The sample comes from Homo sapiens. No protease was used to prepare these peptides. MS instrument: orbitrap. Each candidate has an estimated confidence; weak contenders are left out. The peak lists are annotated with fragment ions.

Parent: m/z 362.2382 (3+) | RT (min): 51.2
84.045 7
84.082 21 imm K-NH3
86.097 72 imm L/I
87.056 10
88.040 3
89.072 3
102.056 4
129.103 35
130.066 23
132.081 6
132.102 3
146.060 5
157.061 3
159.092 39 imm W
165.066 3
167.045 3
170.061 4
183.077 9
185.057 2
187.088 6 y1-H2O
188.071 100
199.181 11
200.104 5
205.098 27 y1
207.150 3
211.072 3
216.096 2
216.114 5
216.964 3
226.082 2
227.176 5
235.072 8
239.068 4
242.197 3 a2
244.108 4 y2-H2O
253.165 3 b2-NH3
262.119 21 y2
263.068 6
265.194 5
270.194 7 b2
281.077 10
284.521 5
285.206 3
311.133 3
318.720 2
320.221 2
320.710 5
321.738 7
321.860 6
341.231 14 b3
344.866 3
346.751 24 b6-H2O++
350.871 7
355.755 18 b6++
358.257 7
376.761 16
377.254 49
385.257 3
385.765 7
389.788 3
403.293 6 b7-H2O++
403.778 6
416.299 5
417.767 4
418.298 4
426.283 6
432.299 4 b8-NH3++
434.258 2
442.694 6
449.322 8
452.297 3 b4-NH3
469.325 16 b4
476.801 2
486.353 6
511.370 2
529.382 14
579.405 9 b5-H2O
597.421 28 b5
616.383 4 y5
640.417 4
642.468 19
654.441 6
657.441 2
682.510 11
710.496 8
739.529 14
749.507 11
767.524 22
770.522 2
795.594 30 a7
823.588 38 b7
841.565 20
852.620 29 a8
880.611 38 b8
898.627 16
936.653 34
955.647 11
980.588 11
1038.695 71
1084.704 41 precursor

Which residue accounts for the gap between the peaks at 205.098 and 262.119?
Difference 57.021, in line with glycine (G) (residue mass 57.021).

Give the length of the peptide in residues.
The peptide is 9 residues long.

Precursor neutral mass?
It is 1083.693 Da, since (m/z − 1.00728) × 3 gives that value.

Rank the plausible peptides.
{"RLAKKLLGW": "99%"}
Likely interfering peptide: NEAQLLRKI/3 at m/z 362.22, with y1 132.102, y3 416.299, y4 529.382, y5 642.468, y6 770.522, y7 841.565